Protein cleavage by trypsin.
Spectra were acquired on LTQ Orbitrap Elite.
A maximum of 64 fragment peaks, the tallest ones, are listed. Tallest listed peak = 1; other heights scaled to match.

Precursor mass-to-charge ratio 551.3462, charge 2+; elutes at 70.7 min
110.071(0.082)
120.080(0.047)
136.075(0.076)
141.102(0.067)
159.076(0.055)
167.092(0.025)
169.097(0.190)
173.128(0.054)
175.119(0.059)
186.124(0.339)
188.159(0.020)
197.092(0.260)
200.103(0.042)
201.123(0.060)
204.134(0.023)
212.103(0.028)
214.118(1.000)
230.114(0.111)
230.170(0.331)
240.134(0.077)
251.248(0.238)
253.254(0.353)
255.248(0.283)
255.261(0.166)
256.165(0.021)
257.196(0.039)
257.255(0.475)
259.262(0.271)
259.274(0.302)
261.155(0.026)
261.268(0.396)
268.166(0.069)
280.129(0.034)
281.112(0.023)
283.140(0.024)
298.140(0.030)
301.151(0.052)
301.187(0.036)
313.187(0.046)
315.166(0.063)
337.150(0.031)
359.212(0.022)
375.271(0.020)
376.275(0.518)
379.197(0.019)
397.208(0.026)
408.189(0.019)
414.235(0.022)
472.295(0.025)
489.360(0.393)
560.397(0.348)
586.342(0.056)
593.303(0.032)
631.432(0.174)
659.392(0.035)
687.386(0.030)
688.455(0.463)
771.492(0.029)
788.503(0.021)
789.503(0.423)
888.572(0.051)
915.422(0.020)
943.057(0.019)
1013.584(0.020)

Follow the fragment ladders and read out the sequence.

The neutral mass of the precursor (m/z 551.3462, 2+) is 1100.678 Da.

y series, C-terminal residue first, counted from water plus a proton (19.018):
y1 376.275: +357.257 = K(+229.16)
y2 489.360: +113.085 = L/I
y3 560.397: +71.037 = A
y4 631.432: +71.035 = A
y5 688.455: +57.023 = G
y6 789.503: +101.048 = T
y7 888.572: +99.069 = V
What remains between the final y ion and the whole peptide (MH+)? 213.11 = a gap consistent with G + R, or N + V

b series | from N-terminus | start H+ (1.007):
b2 214.118: +213.111 = a gap consistent with G + R, or N + V
b3 313.187: +99.069 = V
b4 414.235: +101.048 = T

Result: [213.111 Da]VTGAALK[TMT6plex], incomplete where a mass is shown. L = Leu or Ile.

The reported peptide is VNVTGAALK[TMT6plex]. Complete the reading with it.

213.111 = VN (calculated 213.111)
Total: 1100.676 Da calculated, 1100.678 Da from the precursor.

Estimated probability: 0.99
Peak assignments: int TG = 159.076; int VT-CO = 173.128; a2 = 186.124; b2-NH3 = 197.092; int GAA = 200.103; int VT = 201.123; int TGA-H2O = 212.103; b2 = 214.118; int TGA = 230.114; whole tag = 230.170; int AAL = 256.165; int TGAA = 301.151; b3 = 313.187; int NVT = 315.166; y1 = 376.275; b4-NH3 = 397.208; b4 = 414.235; y2 = 489.360; y3 = 560.397; y4 = 631.432; y5 = 688.455; y6-H2O = 771.492; y6 = 789.503; y7 = 888.572